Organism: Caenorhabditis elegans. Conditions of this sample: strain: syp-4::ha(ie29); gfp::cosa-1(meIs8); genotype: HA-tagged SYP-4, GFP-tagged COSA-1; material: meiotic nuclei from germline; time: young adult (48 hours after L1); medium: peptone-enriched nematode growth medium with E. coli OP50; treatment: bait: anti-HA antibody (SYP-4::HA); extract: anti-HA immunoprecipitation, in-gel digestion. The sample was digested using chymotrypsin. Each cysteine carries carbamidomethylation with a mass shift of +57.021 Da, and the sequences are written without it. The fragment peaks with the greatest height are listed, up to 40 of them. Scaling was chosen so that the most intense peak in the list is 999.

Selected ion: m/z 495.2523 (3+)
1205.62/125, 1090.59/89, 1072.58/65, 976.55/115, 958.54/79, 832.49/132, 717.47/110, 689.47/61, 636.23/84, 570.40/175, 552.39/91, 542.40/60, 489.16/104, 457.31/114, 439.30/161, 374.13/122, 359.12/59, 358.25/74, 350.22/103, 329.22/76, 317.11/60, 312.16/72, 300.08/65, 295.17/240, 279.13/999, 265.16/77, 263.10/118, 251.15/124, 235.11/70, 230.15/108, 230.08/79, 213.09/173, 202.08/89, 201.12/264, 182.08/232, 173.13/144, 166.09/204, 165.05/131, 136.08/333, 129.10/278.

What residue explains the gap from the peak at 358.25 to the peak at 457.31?
That is a gap of 99.06, so it matches valine (V) (residue mass 99.07).

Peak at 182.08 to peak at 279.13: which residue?
They sit 97.05 apart, and that matches proline (P) (residue mass 97.05).

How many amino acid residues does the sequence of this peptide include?
Length: 13 residues.

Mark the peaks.
y1 +Y (182.08), y2 +P (279.13), b2 +KT (230.15), b3 +K (358.25), b4 +V (457.31), b5 +I (570.40), b6 +F (717.47), b7 +D (832.49), b9 +GS (976.55), b10 +N (1090.59), b11 +D (1205.62), b4-H2O (439.30), b5-H2O (552.39), b9-H2O (958.54), b10-H2O (1072.58), a5 (542.40), a6 (689.47), internal SN (202.08), internal DP (213.09), internal ND (230.08), internal FD-CO (235.11), internal FD (263.10), internal SND (317.11), internal TKV (329.22), internal DGSN (374.13), imm Y (136.08)

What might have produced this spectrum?
KTKVIFDGSNDPY, probability 0.99

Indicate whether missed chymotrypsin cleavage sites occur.
After F6; 1 in total.

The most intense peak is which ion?
m/z 279.13 corresponds to y2, i.e. the last 2 residues (PY), charge 1+.

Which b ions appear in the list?
b2, b3, b4, b5, b6, b7, b9, b10 and b11.